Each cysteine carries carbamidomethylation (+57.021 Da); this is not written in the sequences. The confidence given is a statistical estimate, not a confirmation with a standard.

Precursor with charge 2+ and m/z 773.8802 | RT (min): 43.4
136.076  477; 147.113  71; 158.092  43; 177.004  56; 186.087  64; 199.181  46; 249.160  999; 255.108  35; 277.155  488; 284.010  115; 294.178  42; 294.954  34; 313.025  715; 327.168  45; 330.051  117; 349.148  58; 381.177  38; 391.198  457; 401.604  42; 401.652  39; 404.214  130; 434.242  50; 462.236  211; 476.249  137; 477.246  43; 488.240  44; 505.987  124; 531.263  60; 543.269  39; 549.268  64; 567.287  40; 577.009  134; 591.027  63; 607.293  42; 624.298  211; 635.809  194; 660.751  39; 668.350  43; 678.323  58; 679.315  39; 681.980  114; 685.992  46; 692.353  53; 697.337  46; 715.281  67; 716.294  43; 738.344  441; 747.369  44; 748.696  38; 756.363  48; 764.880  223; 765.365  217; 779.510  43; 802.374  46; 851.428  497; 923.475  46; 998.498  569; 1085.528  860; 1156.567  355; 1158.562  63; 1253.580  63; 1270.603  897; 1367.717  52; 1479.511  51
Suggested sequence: YINASFINGYQEK 99%
Chemical formula: C71H103N17O22
Monoisotopic mass: 1545.7464 Da
Precursor error: -0.3 ppm
Intensity explained: 74%
Protein: Receptor-type tyrosine-protein phosphatase alpha (PTPRA, P18433)
Fragment ions: 136.076 -> Y immonium | 147.113 -> y1 | 158.092 -> internal NA-CO | 186.087 -> internal NA | 249.160 -> a2 | 277.155 -> b2 | 391.198 -> b3 | 404.214 -> y3 | 434.242 -> a4 | 462.236 -> b4 | 531.263 -> b5-H2O | 543.269 -> y9^2 | 549.268 -> b5 | 567.287 -> y4 | 624.298 -> y5 | 635.809 -> y11^2 | 678.323 -> b6-H2O | 679.315 -> b6-NH3 | 692.353 -> y12^2 | 738.344 -> y6 | 764.880 -> p-H2O^2 | 765.365 -> p-NH3^2 | 851.428 -> y7 | 923.475 -> b8 | 998.498 -> y8 | 1085.528 -> y9 | 1156.567 -> y10 | 1270.603 -> y11

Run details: The sample derives from Homo sapiens. Note that fragmentation was by HCD.